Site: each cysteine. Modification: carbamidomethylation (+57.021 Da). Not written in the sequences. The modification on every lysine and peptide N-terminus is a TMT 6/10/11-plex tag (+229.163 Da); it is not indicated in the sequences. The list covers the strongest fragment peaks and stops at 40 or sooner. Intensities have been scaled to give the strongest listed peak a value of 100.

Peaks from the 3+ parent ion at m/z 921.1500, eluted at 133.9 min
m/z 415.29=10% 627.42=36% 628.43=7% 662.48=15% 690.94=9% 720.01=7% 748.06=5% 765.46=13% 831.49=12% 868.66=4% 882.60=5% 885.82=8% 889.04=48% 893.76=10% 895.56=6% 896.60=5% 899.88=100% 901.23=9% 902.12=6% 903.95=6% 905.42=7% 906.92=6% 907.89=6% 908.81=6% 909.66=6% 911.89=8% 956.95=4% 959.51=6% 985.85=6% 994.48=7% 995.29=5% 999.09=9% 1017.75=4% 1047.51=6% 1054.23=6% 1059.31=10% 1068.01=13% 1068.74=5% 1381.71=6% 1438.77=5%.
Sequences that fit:
1) GQPGPVGPQGYNGPPGLQGFPGLQGR, strong
Chemical formula: C121[13C]4H190N35[15N]O35
Monoisotopic mass: 2760.4299 Da
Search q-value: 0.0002
Protein's organism: Homo sapiens
Neutral mass: 2760.428 Da
Order not shown by the fragments: G1-Q2, P3-V6, G7-Q9, G10-Y11, P14-L17, P21-R26
Explained peaks: y6 (627.42), y13(2+) (662.48), b6 (765.46), b20(2+) (1068.01), y8 (831.49), b2 (415.29), b20-H2O(2+) (1059.31), y14(2+) (690.94), y20(2+) (999.09), y6 isotope (628.43), b13(2+) (720.01), b19(2+) (994.48), b12 (1381.71), y9 (959.51), b9 (1047.51), b13 (1438.77), y15(2+) (748.06), b18-H2O(2+) (956.95)

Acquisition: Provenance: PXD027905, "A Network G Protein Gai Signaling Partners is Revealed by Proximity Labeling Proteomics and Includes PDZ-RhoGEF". In terms of species, the sample is from Homo sapiens. The digesting enzyme was trypsin. Instrument and fragmentation method: Orbitrap Fusion, CID. The fragment scans are low resolution (about ±0.5 m/z).